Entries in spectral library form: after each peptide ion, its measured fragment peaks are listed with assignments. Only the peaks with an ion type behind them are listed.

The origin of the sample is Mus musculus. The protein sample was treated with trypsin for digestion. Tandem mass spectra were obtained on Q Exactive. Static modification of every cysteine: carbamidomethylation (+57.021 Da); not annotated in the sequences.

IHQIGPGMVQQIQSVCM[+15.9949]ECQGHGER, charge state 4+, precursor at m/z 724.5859
228.135 18 internal VQ
242.150 25 internal QI
251.150 60 b2
257.122 22 internal QQ
361.184 36 y3
379.209 70 b3
492.297 33 b4
549.309 18 b5
555.264 36 y5
703.384 21 b7
733.285 63 y12++
834.429 100 b8
843.354 35 y7
933.501 35 b9
Chance of being right: 99%

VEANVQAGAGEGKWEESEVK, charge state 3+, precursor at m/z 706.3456
147.113 28 y1
186.088 45 internal AN
186.124 14 internal GK
200.140 6 internal VQ-CO
201.124 100 a2
211.109 10 b2-H2O
228.136 45 internal VQ
229.119 100 b2
246.181 38 y2
285.156 14 internal ANV
297.120 12 internal EAN-H2O
300.158 12 b3
315.131 9 internal EAN
342.178 9 internal NVQ
396.188 8 b4-H2O
397.173 8 b4-NH3
414.200 11 b4
462.255 29 y4
703.327 24 y13++
738.850 38 y14++
794.369 39 y15-NH3++
794.871 42 y15-NH3++ iso1
802.881 13 y15++
852.425 41 y16++
906.422 28 y7
944.960 12 y18++
1091.535 11 y9
1277.599 16 y11
1405.662 15 y13
1476.694 32 y14
Chance of being right: 99%